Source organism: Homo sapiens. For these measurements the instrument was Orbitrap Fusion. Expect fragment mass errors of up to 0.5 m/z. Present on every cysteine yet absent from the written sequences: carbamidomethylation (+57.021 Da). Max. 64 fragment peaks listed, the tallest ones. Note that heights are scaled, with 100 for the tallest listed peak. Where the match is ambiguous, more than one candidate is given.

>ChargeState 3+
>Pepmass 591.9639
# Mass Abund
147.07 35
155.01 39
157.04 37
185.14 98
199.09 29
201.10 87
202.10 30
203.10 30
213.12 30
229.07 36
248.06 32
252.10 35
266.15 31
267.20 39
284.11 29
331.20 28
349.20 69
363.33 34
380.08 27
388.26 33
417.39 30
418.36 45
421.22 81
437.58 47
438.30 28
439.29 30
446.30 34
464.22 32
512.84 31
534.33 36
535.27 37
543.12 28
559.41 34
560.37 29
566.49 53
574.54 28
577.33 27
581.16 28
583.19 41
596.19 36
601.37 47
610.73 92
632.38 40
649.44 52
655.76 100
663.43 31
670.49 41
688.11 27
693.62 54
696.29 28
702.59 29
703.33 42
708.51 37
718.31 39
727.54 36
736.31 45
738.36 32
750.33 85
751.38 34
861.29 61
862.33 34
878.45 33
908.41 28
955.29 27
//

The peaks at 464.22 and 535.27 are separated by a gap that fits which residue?
The gap comes to 71.05. The residue that fits is alanine (A), residue mass 71.04.

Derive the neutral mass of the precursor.
Taking the proton mass 1.00728 off the m/z and then multiplying by 3 gives 1772.870 Da.

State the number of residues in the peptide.
Length: 15 residues.

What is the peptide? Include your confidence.
K(+8.01)VLDANSCQSELHEK(+8.01) 0.99

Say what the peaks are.
- 655.76: y_11++
- 750.33: y_6+
- 421.22: y_3+
- 349.20: b_3+
- 736.31: b_7+
- 155.01: y_1+
- 535.27: b_5+
- 534.33: y_4+
- 751.38: y_6+ isotope
- 878.45: y_7+
- 464.22: b_4+
- 663.43: y_5+
- 512.84: b_9++
- 284.11: y_2+
- 331.20: b_3-H2O+

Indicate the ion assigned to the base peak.
Peak m/z 655.76 -> y_11++: the last 11 residues (ANSCQSELHEK), charge 2+.

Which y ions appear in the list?
y1, y2, y3, y4, y5, y6, y7 and y11.

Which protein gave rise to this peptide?
Serine/threonine-protein kinase MARK2 (MARK2, Q7KZI7), residues 716 to 730.